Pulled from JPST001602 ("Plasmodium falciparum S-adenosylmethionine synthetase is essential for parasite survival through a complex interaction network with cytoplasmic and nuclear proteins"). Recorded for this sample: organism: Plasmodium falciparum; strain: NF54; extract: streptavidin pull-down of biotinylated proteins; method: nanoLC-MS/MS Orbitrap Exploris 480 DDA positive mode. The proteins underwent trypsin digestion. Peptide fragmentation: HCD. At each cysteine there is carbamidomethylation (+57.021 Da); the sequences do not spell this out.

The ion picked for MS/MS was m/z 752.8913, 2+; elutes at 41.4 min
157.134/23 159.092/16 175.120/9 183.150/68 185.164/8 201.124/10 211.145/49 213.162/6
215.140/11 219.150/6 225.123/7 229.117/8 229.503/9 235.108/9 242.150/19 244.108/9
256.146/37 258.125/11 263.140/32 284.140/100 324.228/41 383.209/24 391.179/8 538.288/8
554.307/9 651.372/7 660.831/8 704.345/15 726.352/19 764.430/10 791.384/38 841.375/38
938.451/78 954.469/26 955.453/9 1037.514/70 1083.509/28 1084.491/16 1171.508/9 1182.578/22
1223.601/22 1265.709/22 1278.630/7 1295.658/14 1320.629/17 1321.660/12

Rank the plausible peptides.
AIPWVFSWTQNR
Conf.: 99%
Other possibilities: none

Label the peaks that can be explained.
a2 (157.134); imm(W) (159.092); y1 (175.120); internal-PWV (383.209); y10++ (660.831); y5 (704.345); y6 (791.384); y7 (938.451); y8 (1037.514); y9 (1223.601)